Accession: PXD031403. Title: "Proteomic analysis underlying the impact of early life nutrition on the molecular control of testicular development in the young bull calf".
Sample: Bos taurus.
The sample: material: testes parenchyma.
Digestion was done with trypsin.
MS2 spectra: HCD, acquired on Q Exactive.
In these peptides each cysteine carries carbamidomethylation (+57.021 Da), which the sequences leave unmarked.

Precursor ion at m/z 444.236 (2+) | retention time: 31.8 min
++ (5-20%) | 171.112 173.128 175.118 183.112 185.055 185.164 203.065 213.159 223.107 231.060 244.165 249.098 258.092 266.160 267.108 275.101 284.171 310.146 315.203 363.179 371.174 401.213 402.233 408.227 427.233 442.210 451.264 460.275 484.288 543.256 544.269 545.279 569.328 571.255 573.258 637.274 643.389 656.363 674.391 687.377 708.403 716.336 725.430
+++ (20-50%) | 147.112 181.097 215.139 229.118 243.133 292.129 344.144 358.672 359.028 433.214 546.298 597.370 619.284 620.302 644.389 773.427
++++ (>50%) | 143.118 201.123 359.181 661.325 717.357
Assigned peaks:
y1	147.112
y4	460.275
y5	620.302
y6	717.357
y6^2+	359.181
b2	171.112
a2	143.118
internal PCL	371.174
internal PCLA	442.210
internal PCLAE	571.255
Peptide candidates:
  AVPCLAEK: fairly confident
Mods: only the fixed ones
Formula: C38H66N10O12S
Explained intensity: 26%
Bonds covered: 4 of 7
Protein match: Starch-binding domain-containing protein 1 (STBD1, E1BAJ4)
Location: 155-162
Order taken from the database: A1-V2, L5-E7